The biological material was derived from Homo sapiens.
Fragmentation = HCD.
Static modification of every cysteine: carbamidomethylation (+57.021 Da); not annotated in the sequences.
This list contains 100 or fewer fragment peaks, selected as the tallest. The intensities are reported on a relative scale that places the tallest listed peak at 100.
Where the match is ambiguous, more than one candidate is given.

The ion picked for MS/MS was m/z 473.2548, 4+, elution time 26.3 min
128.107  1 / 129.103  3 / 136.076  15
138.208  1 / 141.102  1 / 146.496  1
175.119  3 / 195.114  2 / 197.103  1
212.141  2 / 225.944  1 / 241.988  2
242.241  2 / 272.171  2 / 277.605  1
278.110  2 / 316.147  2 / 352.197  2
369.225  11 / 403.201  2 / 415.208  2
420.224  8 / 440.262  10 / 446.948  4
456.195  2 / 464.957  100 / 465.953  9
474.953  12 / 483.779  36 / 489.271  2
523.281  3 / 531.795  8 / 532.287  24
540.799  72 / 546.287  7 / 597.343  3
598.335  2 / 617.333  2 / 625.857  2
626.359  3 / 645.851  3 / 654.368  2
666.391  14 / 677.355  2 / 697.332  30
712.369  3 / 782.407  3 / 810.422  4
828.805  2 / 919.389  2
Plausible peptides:
- KYQYGGLNSGRPVTPPR [very strong, 99%]
PTMs: none; Calculated monoisotopic mass: 1888.9908 Da; Precursor mass error: -0.4 ppm; Matched intensity: 60%; Bonds covered: 11 of 16; Protein: Serine/threonine-protein phosphatase PP1-beta catalytic subunit (PPP1CB, P62140); Precursor neutral mass: 1888.990 Da; Order not fixed by the main ion series: K1-Q3, G10-R11, P12-T14
Fragment ions: 175.119 [y1 +R], 272.171 [y2 +P], 369.225 [y3 +P], 666.391 [y6 +PVT], 440.262 [y8++ +GR], 483.779 [y9++ +S], 540.799 [y10++ +N], 597.343 [y11++ +L], 625.857 [y12++ +G], 654.368 [y13++ +G], 420.224 [b3 +KYQ], 697.332 [b6 +YGG], 810.422 [b7 +L], 352.197 [y3-NH3], 531.795 [y10-H2O++], 532.287 [y10-NH3++], 617.333 [y12-NH3++], 645.851 [y13-NH3++], 403.201 [b3-NH3], 195.114 [int(PP)], 415.208 [int(NSGR)], 136.076 [immonium Y], 626.359 [y12++ iso1]